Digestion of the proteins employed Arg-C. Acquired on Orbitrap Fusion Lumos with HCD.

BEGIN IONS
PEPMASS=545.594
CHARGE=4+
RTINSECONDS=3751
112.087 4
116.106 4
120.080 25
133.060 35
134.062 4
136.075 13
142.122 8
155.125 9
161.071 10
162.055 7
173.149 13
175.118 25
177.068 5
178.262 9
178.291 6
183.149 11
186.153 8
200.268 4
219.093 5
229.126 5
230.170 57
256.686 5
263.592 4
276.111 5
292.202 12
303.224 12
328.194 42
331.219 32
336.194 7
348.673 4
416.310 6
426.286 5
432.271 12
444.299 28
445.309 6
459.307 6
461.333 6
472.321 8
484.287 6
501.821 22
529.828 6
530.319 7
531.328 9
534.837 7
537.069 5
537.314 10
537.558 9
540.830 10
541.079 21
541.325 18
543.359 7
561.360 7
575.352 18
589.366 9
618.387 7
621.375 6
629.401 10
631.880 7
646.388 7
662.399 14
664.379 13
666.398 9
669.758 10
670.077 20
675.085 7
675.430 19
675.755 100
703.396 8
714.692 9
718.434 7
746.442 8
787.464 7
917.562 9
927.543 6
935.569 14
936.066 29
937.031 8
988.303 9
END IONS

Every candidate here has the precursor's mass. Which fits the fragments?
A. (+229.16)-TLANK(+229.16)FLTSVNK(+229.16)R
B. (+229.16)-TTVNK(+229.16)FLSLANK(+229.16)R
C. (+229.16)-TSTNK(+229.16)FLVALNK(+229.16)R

Candidate B, (+229.16)-TTVNK(+229.16)FLSLANK(+229.16)R.

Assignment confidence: fairly confident, 95%
Peaks accounted for:
m/z 112.087: imm(R-NH3)
m/z 120.080: imm(F)
m/z 175.118: y1
m/z 230.170: cleaved tag
m/z 303.224: a1
m/z 331.219: b1
m/z 432.271: b2
m/z 501.821: b5++
m/z 531.328: b3
m/z 575.352: b6++
m/z 589.366: y8++
m/z 629.401: y3-NH3
m/z 666.398: b8-H2O++
m/z 917.562: y6